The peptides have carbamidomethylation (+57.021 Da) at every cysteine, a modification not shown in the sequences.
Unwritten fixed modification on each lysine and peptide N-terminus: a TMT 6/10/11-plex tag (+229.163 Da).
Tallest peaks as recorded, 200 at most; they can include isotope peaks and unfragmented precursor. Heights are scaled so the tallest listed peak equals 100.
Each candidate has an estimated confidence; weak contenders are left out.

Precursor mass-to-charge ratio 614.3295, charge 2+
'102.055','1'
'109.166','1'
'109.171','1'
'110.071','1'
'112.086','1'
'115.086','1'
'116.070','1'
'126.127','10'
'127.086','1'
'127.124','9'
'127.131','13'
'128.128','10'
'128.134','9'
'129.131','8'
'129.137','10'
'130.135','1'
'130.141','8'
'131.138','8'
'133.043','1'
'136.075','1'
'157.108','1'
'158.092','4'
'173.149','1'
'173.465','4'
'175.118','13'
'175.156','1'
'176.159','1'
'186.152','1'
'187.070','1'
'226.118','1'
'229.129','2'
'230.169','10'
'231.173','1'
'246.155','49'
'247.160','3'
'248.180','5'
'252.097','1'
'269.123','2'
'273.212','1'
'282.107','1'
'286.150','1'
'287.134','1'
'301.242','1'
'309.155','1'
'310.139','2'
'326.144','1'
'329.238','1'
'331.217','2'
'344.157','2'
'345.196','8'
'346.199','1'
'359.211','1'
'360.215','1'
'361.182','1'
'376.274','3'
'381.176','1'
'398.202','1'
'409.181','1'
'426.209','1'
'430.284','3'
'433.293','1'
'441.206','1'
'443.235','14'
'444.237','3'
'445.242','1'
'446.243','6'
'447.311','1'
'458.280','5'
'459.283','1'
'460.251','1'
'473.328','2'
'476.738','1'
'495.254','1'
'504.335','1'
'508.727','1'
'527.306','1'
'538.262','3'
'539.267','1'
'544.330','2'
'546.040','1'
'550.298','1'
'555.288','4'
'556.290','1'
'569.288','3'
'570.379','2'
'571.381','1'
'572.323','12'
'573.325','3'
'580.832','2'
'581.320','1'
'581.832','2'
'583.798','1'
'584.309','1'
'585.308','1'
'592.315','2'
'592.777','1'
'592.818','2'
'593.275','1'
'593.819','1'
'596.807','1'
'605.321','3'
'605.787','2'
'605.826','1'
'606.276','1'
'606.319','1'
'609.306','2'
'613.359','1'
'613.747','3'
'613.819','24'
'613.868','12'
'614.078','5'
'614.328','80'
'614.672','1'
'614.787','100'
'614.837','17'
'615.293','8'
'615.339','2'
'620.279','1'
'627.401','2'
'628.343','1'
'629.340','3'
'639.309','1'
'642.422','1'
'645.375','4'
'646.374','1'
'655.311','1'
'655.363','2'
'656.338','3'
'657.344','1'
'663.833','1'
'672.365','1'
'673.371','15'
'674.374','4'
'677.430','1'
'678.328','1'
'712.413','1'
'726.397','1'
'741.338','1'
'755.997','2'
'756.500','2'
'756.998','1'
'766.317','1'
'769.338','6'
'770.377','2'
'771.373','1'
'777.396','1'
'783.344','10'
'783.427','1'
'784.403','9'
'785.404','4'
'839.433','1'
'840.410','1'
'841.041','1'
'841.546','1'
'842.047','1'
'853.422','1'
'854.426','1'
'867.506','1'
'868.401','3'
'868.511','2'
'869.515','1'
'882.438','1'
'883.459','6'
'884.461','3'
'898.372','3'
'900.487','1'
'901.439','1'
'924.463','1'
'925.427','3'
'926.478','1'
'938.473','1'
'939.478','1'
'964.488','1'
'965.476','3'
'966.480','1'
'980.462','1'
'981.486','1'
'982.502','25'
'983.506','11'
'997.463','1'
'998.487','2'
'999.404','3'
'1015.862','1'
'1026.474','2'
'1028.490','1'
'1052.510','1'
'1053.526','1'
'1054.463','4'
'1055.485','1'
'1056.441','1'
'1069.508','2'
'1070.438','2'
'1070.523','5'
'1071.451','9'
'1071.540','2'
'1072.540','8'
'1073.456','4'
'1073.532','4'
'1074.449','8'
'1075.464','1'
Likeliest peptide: DLNTPPDAR - confident, 99%
PTMs: only the fixed ones; Elemental formula: C49[13C]4H87N14[15N]O18; Calculated monoisotopic mass: 1226.6458 Da; Precursor mass error: -1.1 ppm; Matched intensity: 49%; Bonds covered: 7 of 8; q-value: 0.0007; Protein's organism: Chaetomium thermophilum; Precursor neutral mass: 1226.644 Da; Residues the ladder does not order: none
Annotation: [(112.086, "imm. R-17"), (126.127, "tag reporter"), (127.124, "tag reporter"), (127.131, "tag reporter"), (128.128, "tag reporter"), (128.134, "tag reporter"), (129.131, "tag reporter"), (129.137, "tag reporter"), (130.135, "tag reporter"), (130.141, "tag reporter"), (131.138, "tag reporter"), (157.108, "y1-18"), (158.092, "y1-17"), (175.118, "y1"), (187.070, "internal DA"), (229.129, "y2-17"), (230.169, "whole tag"), (231.173, "whole tag isotope"), (246.155, "y2"), (247.160, "y2 isotope"), (310.139, "internal PPD"), (344.157, "y3-17"), (345.196, "b1"), (346.199, "b1 isotope"), (361.182, "y3"), (381.176, "internal PPDA"), (430.284, "a2"), (441.206, "y4-17"), (458.280, "b2"), (459.283, "b2 isotope"), (538.262, "y5-17"), (539.267, "y5-17 isotope"), (544.330, "a3"), (555.288, "y5"), (556.290, "y5 isotope"), (572.323, "b3"), (573.325, "b3 isotope"), (605.321, "p-18^2+"), (605.826, "p-18^2+ isotope"), (614.328, "p^2+"), (639.309, "y6-17"), (645.375, "a4"), (646.374, "a4 isotope"), (655.363, "b4-18"), (656.338, "y6"), (657.344, "y6 isotope"), (673.371, "b4"), (674.374, "b4 isotope"), (770.377, "y7"), (771.373, "y7 isotope"), (883.459, "y8"), (884.461, "y8 isotope"), (964.488, "b7-18"), (965.476, "b7-17"), (966.480, "b7-17 isotope"), (982.502, "b7"), (983.506, "b7 isotope")]
Probable co-eluting peptide: TDYCVGER/2 at m/z 614.79, with b2 446.243, y4 460.251, b3 609.306, y5 620.279, b4 769.338, y6 783.344, b5 868.401, y7 898.372, b6 925.427, b7 1054.463

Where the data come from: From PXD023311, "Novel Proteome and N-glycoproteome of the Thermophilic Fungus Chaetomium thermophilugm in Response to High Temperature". Material from Thermochaetoides thermophila was analysed. The sample: strain: CGMCC 3.17990; material: mycelium; medium: CCM medium; time: 3 days growth; temperature: 30, 50 and 55 °C mixed in one TMT set; fraction: 5. The proteins had been digested by trypsin. Setup: Q Exactive Plus, HCD.